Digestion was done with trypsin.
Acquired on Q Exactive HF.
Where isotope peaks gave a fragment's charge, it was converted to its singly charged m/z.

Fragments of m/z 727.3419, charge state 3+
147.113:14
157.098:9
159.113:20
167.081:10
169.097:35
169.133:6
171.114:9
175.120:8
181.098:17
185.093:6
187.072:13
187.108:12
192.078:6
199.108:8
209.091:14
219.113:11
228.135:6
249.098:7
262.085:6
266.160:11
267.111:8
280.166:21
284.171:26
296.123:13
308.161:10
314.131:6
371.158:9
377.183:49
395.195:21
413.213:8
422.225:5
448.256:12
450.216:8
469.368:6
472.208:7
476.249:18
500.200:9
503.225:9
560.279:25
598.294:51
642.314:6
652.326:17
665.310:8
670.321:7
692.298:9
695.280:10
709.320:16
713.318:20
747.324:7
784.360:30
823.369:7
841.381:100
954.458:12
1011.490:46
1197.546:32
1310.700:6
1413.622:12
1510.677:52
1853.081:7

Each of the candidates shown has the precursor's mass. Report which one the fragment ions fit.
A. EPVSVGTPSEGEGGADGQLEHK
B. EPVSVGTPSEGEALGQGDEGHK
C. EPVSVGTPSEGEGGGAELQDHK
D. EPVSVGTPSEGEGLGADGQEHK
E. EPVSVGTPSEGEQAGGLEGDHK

Final answer: D, EPVSVGTPSEGEGLGADGQEHK. Per candidate, the matched b and y ions number 8 for A, 6 for B, 7 for C, 12 for D and 6 for E.

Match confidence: 0.99
Peak assignments:
ion	m/z
y(1)	147.113
int VG	157.098
int VS-CO	159.113
int PS-H2O	167.081
int VS-H2O	169.097
int GL	171.114
int PS	185.093
int EG	187.072
int VS	187.108
a(2)	199.108
b(2)-H2O	209.091
int GLG	228.135
y(2)-H2O	266.160
y(2)	284.171
b(3)-H2O	308.161
int PSEG	371.158
b(4)-H2O	395.195
y(3)	413.213
int PSEGE	500.200
y(5)	598.294
b(7)-H2O	652.326
y(6)	713.318
y(15)-NH3^2	747.324
y(7)	784.360
y(8)-H2O	823.369
y(8)	841.381
y(9)	954.458
y(10)	1011.490
y(12)	1197.546
y(14)	1413.622
y(15)	1510.677